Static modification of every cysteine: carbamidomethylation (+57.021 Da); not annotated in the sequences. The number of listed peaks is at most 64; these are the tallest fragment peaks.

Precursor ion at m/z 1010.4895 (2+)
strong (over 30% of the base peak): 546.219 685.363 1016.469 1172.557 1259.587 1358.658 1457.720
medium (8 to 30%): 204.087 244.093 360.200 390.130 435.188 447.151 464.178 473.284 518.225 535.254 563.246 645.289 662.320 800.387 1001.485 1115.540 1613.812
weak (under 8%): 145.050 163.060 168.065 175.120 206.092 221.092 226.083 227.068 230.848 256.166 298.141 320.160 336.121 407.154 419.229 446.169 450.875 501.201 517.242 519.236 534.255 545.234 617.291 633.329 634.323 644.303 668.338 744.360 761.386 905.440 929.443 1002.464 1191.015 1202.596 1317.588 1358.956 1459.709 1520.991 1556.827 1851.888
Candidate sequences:
- QDYGVVVSGVSEDPDLANR [secure, 99%]
Mods: none
Molecular formula: C85H134N24O33
Monoisotopic mass: 2018.9545 Da
Precursor error: +4.9 ppm
Share of listed intensity explained: 88%
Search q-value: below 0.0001
Precursor neutral mass: 2018.964 Da
Fragment assignments:
mz,ion
175.12,y1
221.09,internal YG
226.08,b2-H2O
227.07,b2-NH3
244.09,b2
256.17,internal GVV
320.16,internal YGV
336.12,internal DYG
360.20,y3
390.13,b3-NH3
407.15,b3
419.23,internal YGVV
435.19,internal DYGV
446.17,b4-H2O
447.15,b4-NH3
464.18,b4
473.28,y4
535.25,a5
545.23,b5-H2O
546.22,b5-NH3
563.25,b5
634.32,a6
644.30,b6-H2O
645.29,b6-NH3
662.32,b6
668.34,y6-NH3
685.36,y6
744.36,b7-NH3
761.39,b7
800.39,y7
905.44,b9
929.44,y8
1001.49,parent-H2O²⁺
1016.47,y9
1115.54,y10
1172.56,y11
1259.59,y12
1317.59,b13-H2O
1358.66,y13
1457.72,y14
1613.81,y16

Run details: Sample: Mus musculus. Sample conditions: strain: RENCA; tumor type: renal cancer; extract: membrane-enriched fraction. Proteins were cut into peptides with trypsin. Instrument and fragmentation method: Q Exactive, HCD.